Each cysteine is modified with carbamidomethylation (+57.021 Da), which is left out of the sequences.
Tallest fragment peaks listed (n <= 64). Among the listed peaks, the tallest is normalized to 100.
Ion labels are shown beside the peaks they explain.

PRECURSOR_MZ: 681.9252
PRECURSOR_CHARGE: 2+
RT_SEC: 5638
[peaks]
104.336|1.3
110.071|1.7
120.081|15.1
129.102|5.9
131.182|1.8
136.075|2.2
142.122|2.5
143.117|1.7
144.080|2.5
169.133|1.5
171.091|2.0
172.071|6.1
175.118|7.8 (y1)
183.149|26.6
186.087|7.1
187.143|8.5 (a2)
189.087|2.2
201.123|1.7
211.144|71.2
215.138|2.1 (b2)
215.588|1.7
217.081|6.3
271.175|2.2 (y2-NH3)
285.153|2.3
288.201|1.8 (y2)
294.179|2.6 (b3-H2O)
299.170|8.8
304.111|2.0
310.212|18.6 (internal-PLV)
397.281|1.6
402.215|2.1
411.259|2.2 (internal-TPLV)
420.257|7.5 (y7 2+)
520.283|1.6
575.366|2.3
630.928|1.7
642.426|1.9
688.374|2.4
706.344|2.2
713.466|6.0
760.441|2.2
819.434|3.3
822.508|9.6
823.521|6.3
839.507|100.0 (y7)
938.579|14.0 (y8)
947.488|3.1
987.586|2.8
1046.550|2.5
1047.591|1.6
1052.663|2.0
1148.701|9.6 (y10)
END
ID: LTPLVPNNLLLR, 90%
Modified residues: none; Elemental formula: C63H111N17O16; Theoretical neutral mass: 1361.8395 Da; Precursor mass error: -2.7 ppm; Explained intensity: 44%; Backbone bonds with an ion: 5 of 11; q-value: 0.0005

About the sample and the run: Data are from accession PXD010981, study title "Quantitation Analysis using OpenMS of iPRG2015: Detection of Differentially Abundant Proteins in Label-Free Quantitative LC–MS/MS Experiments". This sample is of Saccharomyces cerevisiae origin. Sample conditions: strain: S288c (ATCC 204508); material: tryptic digest of whole cells with spiked-in protein digests; spike-in mixture: sample 1. Proteins were subjected to digestion with trypsin. Acquired on Q Exactive with HCD.